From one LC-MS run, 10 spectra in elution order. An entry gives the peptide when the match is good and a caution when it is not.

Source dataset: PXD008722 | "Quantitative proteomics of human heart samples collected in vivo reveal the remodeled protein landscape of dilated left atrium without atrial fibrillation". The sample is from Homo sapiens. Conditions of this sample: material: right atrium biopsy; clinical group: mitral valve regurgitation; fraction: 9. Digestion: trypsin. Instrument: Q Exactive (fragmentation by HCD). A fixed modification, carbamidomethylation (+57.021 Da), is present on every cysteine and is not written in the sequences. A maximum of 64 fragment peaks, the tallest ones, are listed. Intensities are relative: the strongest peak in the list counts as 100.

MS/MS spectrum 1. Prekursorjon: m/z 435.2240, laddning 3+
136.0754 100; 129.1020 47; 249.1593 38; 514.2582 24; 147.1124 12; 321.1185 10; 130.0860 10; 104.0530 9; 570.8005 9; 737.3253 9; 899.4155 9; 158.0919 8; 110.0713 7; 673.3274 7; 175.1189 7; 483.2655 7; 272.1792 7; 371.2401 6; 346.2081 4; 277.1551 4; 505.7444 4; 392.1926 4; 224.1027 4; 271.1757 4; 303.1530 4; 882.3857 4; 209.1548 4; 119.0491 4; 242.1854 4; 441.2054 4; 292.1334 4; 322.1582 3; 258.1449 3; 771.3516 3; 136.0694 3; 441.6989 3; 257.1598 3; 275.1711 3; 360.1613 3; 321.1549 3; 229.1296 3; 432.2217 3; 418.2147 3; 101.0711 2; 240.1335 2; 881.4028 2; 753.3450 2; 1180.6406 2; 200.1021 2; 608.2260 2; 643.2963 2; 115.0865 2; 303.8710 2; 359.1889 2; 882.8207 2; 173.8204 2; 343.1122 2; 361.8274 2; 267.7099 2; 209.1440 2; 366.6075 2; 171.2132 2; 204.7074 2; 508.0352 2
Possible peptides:
  YLKQQCHAQK (secure, 99%)
PTMs: only the fixed ones
Calculated monoisotopic mass: 1302.6503 Da
Protein: Carboxymethylenebutenolidase homolog (CMBL, Q96DG6)
Matched peaks:
- 101.07: immonium Q
- 110.07: immonium H
- 129.10: y1-H2O
- 130.09: y1-NH3
- 136.08: immonium Y
- 147.11: y1
- 200.10: int AQ
- 242.19: int LK
- 249.16: a2
- 257.16: y2-H2O
- 258.14: y2-NH3
- 275.17: y2
- 277.16: b2
- 346.21: y3
- 441.70: y7-NH3^2
- 483.27: y4
- 505.74: y8-NH3^2
- 514.26: y8^2
- 570.80: y9^2
- 643.30: y5
- 771.35: y6
- 882.39: y7-NH3
- 899.42: y7

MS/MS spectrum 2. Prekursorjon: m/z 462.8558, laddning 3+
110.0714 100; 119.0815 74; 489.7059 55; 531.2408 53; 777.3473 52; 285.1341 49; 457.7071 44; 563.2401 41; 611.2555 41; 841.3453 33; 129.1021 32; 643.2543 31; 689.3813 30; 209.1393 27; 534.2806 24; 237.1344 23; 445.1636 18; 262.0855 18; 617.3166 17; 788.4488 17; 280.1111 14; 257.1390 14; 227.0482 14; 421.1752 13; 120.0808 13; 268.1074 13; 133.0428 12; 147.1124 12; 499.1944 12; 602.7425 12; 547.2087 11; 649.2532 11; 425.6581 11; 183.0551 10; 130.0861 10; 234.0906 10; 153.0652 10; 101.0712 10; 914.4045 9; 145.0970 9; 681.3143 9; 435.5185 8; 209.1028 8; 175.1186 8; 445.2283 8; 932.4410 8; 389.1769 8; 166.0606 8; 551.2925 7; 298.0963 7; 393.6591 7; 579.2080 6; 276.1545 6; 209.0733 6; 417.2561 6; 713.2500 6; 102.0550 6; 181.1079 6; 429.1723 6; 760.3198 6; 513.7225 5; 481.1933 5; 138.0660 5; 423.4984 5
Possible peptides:
  TCFHCM[+15.9949]ACRK (secure, 99%)
PTMs: oxidation on M6
Calculated monoisotopic mass: 1385.5461 Da
Protein: Cysteine and glycine-rich protein 3 (CSRP3, P50461)
Matched peaks:
- 110.07: immonium H
- 120.08: immonium F
- 129.10: y1-H2O
- 130.09: y1-NH3
- 133.04: immonium C(cam)
- 147.11: y1
- 234.09: a2
- 262.09: b2
- 389.18: y6-CH4SO^2
- 421.18: y6^2
- 429.17: y9^3
- 445.16: int CFH
- 457.71: y7-CH4SO^2
- 481.19: y7-NH3^2
- 489.71: y7^2
- 531.24: y8-CH4SO^2
- 534.28: y4
- 563.24: y8^2
- 611.26: y9-CH4SO^2
- 617.32: y5-CH4SO
- 643.25: y9^2
- 681.31: y5
- 777.35: y6-CH4SO
- 841.35: y6
- 914.40: y7-CH4SO

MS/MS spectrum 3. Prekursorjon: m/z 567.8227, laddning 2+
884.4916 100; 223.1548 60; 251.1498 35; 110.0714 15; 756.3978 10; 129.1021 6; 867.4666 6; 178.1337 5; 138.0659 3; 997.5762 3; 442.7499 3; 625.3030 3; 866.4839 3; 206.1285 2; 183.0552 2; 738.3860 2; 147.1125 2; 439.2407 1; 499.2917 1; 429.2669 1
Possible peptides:
  HIPANRGEIK (probable, 90%)
PTMs: none
Calculated monoisotopic mass: 1133.6305 Da
Protein: La-related protein 1 (LARP1, Q6PKG0)
Matched peaks:
- 110.07: immonium H
- 129.10: y1-H2O
- 147.11: y1
- 223.15: a2
- 251.15: b2
- 439.24: int PANR
- 442.75: y8^2
- 499.29: y9^2
- 625.30: int PANRGE
- 866.48: y8-H2O
- 867.47: y8-NH3
- 884.49: y8
- 997.58: y9

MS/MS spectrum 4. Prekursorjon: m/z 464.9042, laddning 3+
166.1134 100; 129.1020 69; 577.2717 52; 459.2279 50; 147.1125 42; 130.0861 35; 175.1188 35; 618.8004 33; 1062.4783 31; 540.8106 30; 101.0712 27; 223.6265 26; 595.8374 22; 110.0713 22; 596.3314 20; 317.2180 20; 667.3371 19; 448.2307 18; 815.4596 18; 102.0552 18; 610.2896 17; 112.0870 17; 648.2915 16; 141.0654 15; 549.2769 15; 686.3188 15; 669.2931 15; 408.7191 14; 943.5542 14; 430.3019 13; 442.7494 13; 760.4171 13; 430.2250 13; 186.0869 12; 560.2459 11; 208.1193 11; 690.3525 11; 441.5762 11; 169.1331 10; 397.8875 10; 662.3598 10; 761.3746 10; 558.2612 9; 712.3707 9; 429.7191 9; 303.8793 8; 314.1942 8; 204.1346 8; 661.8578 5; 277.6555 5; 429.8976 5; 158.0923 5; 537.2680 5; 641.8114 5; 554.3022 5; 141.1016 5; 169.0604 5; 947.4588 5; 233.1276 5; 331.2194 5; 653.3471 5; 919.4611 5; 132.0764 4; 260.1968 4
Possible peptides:
  RYQEIQEDRR (secure, 99%)
PTMs: none
Calculated monoisotopic mass: 1391.6906 Da
Protein: Coiled-coil domain-containing protein 9B (CCDC9B, Q6ZUT6)
Matched peaks:
- 101.07: immonium Q
- 102.06: immonium E
- 112.09: immonium R-NH3
- 158.09: y1-NH3
- 166.11: y2^2
- 175.12: y1
- 223.63: y3^2
- 314.19: y2-NH3
- 331.22: y2
- 408.72: y6^2
- 448.23: b3
- 459.23: parent-NH3^3
- 537.27: y8^2
- 549.28: a4
- 558.26: y4-NH3
- 560.25: b4-NH3
- 577.27: b4
- 610.29: y9-NH3^2
- 618.80: y9^2
- 662.36: a5
- 686.32: y5-NH3
- 690.35: b5
- 919.46: a7
- 947.46: b7
- 1062.48: b8
Looks chimeric with: ANQHKEQQLGLK (3+, m/z 465.26): y1 147.11, b2 186.09, y2 260.20, y3 317.22, y4 430.30, y7 815.46, y8 943.55

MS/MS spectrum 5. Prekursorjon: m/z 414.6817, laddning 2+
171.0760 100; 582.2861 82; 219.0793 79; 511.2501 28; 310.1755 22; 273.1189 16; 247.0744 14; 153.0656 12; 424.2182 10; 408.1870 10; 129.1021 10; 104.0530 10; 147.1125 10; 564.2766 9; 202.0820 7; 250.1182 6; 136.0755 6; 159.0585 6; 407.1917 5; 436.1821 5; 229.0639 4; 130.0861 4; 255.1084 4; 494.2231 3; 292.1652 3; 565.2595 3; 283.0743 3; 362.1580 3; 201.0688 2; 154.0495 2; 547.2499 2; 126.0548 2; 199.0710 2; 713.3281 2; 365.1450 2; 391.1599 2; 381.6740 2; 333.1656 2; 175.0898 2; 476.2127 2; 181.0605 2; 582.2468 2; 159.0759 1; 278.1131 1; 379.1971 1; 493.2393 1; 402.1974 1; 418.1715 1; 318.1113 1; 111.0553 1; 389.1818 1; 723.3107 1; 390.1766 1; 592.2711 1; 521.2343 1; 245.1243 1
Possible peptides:
  DMASNYK (secure, 99%)
PTMs: none
Calculated monoisotopic mass: 827.3484 Da
Protein: Myoglobin (MB, P02144)
Matched peaks:
- 104.05: immonium M
- 129.10: y1-H2O
- 130.09: y1-NH3
- 136.08: immonium Y
- 147.11: y1
- 159.08: int AS
- 202.08: int SN
- 219.08: a2
- 229.06: b2-H2O
- 247.07: b2
- 250.12: int NY-CO
- 255.11: int ASN-H2O
- 273.12: int ASN
- 278.11: int NY
- 292.17: y2-H2O
- 310.18: y2
- 318.11: b3
- 365.15: int SNY
- 407.19: y3-NH3
- 424.22: y3
- 436.18: int ASNY
- 493.24: y4-H2O
- 494.22: y4-NH3
- 511.25: y4
- 564.28: y5-H2O
- 565.26: y5-NH3
- 582.29: y5
- 713.33: y6

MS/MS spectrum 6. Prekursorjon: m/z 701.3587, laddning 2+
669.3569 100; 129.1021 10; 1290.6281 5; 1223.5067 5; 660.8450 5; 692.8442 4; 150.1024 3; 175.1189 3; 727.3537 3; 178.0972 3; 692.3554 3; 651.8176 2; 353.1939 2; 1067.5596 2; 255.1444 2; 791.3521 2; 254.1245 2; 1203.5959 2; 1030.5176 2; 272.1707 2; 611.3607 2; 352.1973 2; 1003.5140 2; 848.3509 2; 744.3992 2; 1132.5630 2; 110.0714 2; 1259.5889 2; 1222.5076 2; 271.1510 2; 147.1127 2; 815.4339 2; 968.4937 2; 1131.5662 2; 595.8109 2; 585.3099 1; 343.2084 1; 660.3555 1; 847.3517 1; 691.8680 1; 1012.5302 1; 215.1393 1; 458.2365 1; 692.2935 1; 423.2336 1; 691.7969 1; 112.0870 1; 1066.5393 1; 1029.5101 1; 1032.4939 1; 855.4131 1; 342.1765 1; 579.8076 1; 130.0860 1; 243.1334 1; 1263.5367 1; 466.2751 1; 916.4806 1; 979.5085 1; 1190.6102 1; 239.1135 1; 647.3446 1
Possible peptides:
  NRVIQPM[+15.9949]GMSPR (uncertain, 50%)
  NRVIQPMGM[+15.9949]SPR (uncertain, 40%)
The peaks do not settle the modification site.
Protein: Chaperone Ric-8A (RIC8A, Q9NPQ8)
Matched peaks, assuming the first:
- 112.09: immonium R-NH3
- 175.12: y1
- 254.12: b2-NH3
- 255.14: y2-NH3
- 271.15: b2
- 272.17: y2
- 342.18: y3-NH3
- 353.19: b3-NH3
- 466.28: b4-NH3
- 611.36: b5
- 669.36: parent-CH4SO^2
- 692.36: parent-H2O^2
- 692.84: parent-NH3^2
- 727.35: y7-CH4SO
- 791.35: y7
- 855.41: y8-CH4SO
- 968.49: y9-CH4SO
- 979.51: b9-CH4SO
- 1032.49: y9
- 1066.54: b10-CH4SO
- 1067.56: y10-CH4SO
- 1131.57: y10
- 1132.56: y10 isotope

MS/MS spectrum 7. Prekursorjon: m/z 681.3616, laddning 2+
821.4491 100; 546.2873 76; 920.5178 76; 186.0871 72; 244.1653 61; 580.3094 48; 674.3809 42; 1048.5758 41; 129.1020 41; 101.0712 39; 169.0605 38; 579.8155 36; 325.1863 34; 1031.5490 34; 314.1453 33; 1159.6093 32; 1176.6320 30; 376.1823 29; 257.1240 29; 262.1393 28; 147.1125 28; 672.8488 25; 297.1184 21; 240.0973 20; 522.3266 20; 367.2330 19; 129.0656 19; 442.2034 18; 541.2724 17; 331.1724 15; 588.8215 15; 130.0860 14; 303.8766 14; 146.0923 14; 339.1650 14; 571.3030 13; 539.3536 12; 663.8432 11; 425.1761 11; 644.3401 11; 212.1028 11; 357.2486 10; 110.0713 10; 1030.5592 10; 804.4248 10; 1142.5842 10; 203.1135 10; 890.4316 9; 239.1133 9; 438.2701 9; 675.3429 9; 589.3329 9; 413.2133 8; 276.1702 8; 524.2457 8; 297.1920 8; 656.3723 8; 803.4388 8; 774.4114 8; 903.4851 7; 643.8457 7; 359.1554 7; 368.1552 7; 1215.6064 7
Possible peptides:
  GQQQVFKGLNDK (secure, 99%)
PTMs: none
Calculated monoisotopic mass: 1360.7099 Da
Protein: Trifunctional enzyme subunit alpha, mitochondrial (HADHA, P40939)
Matched peaks:
- 101.07: immonium Q
- 129.10: y1-H2O
- 130.09: y1-NH3
- 147.11: y1
- 169.06: b2-NH3
- 186.09: b2
- 257.12: int QQ
- 262.14: y2
- 276.17: int FK
- 297.12: b3-NH3
- 314.15: b3
- 359.16: y3-NH3
- 376.18: y3
- 425.18: b4-NH3
- 442.20: b4
- 524.25: b5-NH3
- 541.27: b5
- 546.29: y5
- 579.82: y10-H2O^2
- 580.31: y10-NH3^2
- 588.82: y10^2
- 643.85: y11-H2O^2
- 644.34: y11-NH3^2
- 656.37: y6-H2O
- 672.85: parent-NH3^2
- 674.38: y6
- 803.44: y7-H2O
- 804.42: y7-NH3
- 821.45: y7
- 903.49: y8-NH3
- 920.52: y8
- 1030.56: y9-H2O
- 1031.55: y9-NH3
- 1048.58: y9
- 1159.61: y10-NH3
- 1176.63: y10
- 1215.61: b11

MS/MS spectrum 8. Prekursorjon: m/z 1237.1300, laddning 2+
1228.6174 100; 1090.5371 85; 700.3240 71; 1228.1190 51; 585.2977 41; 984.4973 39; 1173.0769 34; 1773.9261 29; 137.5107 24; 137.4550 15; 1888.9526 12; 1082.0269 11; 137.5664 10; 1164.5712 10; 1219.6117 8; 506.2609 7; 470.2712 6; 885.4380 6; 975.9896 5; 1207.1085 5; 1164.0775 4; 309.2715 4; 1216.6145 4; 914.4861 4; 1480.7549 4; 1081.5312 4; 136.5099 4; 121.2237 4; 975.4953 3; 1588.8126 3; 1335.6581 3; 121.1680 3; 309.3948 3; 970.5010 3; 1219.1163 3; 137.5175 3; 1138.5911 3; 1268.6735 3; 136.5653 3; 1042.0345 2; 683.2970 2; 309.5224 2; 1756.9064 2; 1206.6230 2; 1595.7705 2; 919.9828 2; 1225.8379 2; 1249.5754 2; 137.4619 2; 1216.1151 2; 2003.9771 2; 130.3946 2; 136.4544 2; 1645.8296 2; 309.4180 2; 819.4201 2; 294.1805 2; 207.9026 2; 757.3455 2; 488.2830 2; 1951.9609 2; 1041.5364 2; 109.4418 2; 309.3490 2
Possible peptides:
  RIAEDDGKPRPAFSNALEPDFK (secure, 99%)
PTMs: none
Calculated monoisotopic mass: 2472.2397 Da
Protein: Dystroglycan 1 (DAG1, Q14118)
Matched peaks:
- 294.18: y2
- 470.27: b4
- 506.26: y4
- 585.30: b5
- 683.30: b6-NH3
- 700.32: b6
- 757.35: b7
- 819.42: y7
- 885.44: b8
- 919.98: b17^2
- 975.50: b18-H2O^2
- 975.99: b18-NH3^2
- 984.50: b18^2
- 1081.53: b20-H2O^2
- 1082.03: b20-NH3^2
- 1090.54: b20^2
- 1138.59: b10
- 1164.08: b21^2
- 1164.57: b21^2 isotope
- 1228.12: parent-H2O^2
- 1228.62: parent-NH3^2
- 1335.66: y12
- 1588.81: y14
- 1756.91: y16-NH3
- 1773.93: y16
- 1888.95: y17
- 2003.98: y18

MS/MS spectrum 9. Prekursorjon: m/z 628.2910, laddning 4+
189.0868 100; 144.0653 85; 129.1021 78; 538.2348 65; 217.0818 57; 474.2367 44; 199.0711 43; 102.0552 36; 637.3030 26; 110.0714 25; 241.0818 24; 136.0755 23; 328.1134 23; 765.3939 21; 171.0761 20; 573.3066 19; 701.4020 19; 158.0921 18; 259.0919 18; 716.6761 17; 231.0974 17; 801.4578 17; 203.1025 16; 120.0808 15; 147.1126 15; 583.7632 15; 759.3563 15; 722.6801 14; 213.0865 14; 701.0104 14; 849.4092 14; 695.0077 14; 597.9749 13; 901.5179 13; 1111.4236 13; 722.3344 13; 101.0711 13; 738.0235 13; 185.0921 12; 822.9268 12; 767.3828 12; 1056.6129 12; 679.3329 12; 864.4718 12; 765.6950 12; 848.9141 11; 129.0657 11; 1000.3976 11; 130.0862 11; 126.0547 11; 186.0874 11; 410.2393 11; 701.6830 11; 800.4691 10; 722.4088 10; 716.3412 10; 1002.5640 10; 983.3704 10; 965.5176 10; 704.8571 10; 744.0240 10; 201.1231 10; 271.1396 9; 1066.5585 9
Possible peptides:
  DTEEEDFHVDQVTTVKVPM[+15.9949]M[+15.9949]K (secure, 99%)
PTMs: oxidation on M19 and oxidation on M20
Calculated monoisotopic mass: 2509.1353 Da
Protein: Alpha-1-antitrypsin (SERPINA1, P01009)
Matched peaks:
- 101.07: immonium Q
- 102.06: immonium E
- 110.07: immonium H
- 120.08: immonium F
- 129.10: y1-H2O
- 130.09: y1-NH3
- 147.11: y1
- 189.09: a2
- 199.07: b2-H2O
- 217.08: b2
- 328.11: b3-H2O
- 474.24: y4-CH4SO
- 538.23: y4
- 573.31: y5-CH4SO
- 597.97: y15^3
- 637.30: y5
- 679.33: y17^3
- 701.40: y6-CH4SO
- 704.86: y12^2
- 722.33: y18^3
- 765.39: y6
- 800.47: y7-CH4SO
- 822.93: y14^2
- 864.47: y7
- 901.52: y8-CH4SO
- 965.52: y8
- 1002.56: y9-CH4SO
- 1066.56: y9

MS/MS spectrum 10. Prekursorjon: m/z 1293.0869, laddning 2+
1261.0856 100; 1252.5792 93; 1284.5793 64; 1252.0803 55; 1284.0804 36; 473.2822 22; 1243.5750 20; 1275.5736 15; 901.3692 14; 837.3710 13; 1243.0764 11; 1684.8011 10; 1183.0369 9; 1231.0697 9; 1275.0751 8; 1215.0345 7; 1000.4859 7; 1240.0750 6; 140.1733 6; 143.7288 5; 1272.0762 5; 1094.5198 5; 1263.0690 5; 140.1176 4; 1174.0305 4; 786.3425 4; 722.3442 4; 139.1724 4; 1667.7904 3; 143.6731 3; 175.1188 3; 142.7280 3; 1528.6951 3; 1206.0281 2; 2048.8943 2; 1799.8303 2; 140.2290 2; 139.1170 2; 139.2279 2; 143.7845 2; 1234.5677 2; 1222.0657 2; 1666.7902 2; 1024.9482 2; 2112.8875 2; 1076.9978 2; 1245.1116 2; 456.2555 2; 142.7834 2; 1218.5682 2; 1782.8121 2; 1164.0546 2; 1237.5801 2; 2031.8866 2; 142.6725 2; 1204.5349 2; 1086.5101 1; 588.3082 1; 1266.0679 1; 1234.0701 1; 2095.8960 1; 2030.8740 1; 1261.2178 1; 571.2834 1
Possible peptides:
  [-17.0265]-QM[+15.9949]RELEDRFASEASGYQDNIAR (secure, 99%)
PTMs: cyclisation to pyroglutamate on the N-terminus and oxidation on M2
Calculated monoisotopic mass: 2584.1612 Da
Protein: Desmin (DES, P17661)
Matched peaks:
- 175.12: y1
- 456.26: y4-NH3
- 473.28: y4
- 571.28: y5-NH3
- 588.31: y5
- 722.34: b6-CH4SO
- 786.34: b6
- 837.37: b7-CH4SO
- 901.37: b7
- 1077.00: y19-H2O^2
- 1094.52: y10
- 1164.05: y20^2
- 1204.53: b9
- 1206.03: b21^2
- 1237.58: y21^2
- 1261.09: parent-CH4SO^2
- 1275.57: b10
- 1284.08: parent-H2O^2
- 1284.58: parent-NH3^2
- 1528.70: y14
- 1666.79: y15-H2O
- 1667.79: y15-H2O isotope
- 1684.80: y15
- 1782.81: y16-NH3
- 1799.83: y16
- 2048.89: b18-CH4SO
- 2112.89: b18